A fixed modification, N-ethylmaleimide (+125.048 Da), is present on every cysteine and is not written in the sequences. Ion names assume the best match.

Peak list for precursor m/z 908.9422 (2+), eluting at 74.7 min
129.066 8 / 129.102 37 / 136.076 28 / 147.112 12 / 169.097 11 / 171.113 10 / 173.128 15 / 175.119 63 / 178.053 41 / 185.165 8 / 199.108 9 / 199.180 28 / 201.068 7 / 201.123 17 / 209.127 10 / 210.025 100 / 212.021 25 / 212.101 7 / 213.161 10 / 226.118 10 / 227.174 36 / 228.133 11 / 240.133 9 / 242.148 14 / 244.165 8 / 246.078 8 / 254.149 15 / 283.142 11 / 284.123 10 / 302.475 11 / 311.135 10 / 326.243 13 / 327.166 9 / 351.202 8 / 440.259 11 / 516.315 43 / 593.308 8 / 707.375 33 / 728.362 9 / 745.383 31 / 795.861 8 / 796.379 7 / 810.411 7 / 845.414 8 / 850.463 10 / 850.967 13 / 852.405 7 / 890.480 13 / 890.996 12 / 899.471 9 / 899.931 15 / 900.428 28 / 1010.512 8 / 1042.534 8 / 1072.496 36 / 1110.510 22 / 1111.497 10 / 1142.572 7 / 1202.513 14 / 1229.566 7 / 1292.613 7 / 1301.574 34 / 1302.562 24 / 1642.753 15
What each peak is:
y1: 175.119
y4: 516.315
b2: 227.174
b9: 1072.496
b11: 1301.574
b6: 707.375
y6: 745.383
precursor-NH3++: 900.428
imm Y: 136.076
a2: 199.180
y9: 1110.510
precursor-H2O++: 899.931
b14: 1642.753
b3: 326.243
internal-IV: 213.161
y6-NH3: 728.362
y13++: 795.861
internal-IV-CO: 185.165
y14++: 852.405
Peptide candidates:
* IIVIMDSYDNDLVER with a sodium ion in place of a proton (+21.982 Da) (unlocalised) (confidence 90%)
Protein: Long-chain-fatty-acid--CoA ligase 1 (Acsl1, P18163); Protein positions: 224-238; Species: Rattus norvegicus

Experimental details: Source organism: Rattus norvegicus. The sample was digested using trypsin. These spectra were measured on Q Exactive HF.